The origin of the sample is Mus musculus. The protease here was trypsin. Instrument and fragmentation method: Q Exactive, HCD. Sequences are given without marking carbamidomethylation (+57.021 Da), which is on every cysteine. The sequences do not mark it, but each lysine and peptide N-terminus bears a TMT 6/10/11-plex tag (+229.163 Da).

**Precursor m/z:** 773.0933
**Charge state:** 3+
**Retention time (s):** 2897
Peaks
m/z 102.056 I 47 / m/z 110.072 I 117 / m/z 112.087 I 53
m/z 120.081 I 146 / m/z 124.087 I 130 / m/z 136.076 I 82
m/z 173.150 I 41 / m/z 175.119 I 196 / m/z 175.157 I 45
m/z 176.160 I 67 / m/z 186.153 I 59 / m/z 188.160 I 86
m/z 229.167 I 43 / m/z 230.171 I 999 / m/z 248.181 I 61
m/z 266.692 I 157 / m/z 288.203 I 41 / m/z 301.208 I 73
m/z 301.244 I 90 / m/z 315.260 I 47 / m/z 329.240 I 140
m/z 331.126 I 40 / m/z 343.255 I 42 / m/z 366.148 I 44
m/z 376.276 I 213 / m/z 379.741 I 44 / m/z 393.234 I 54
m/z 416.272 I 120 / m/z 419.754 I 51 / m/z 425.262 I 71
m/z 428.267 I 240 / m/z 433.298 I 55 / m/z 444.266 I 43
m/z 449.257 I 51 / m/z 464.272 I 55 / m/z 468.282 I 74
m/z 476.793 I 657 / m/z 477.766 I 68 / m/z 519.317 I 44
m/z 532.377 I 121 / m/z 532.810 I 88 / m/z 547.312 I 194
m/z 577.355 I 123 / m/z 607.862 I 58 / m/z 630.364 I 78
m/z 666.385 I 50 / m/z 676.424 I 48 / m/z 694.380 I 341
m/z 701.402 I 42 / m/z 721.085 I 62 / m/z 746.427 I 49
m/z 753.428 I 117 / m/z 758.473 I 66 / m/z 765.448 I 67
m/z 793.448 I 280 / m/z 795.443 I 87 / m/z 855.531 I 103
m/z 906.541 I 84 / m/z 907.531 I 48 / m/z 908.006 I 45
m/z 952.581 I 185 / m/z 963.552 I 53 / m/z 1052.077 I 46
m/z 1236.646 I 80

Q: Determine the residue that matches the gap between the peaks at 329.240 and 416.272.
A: The two peaks differ by 87.032; this matches serine (S), residue mass 87.032.

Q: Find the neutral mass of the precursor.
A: It is 2316.258 Da, since (m/z − 1.00728) × 3 gives that value.

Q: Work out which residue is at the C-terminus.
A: R, arginine.

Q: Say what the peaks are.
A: 175.119 y(1), 532.377 y(2), 266.692 y(2)++, 758.473 y(4), 379.741 y(4)++, 855.531 y(5), 428.267 y(5)++, 952.581 y(6), 476.793 y(6)++, 329.240 b(1), 416.272 b(2), 547.312 b(3), 694.380 b(4), 793.448 b(5), 906.541 b(6), 963.552 b(7), 1236.646 b(10), 419.754 y(5)-NH3++, 468.282 y(6)-NH3++, 301.244 a(1), 519.317 a(3), 666.385 a(4), 331.126 GTGD internal, 366.148 SMF internal, 102.056 immonium E, 112.087 immonium R-NH3, 120.081 immonium F, 230.171 cleaved tag

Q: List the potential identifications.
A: VSMFVLGTGDEPPPEKR
Confidence in the match: almost certain

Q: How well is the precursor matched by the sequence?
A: Error +1.2 ppm vs. calculated m/z 773.0924.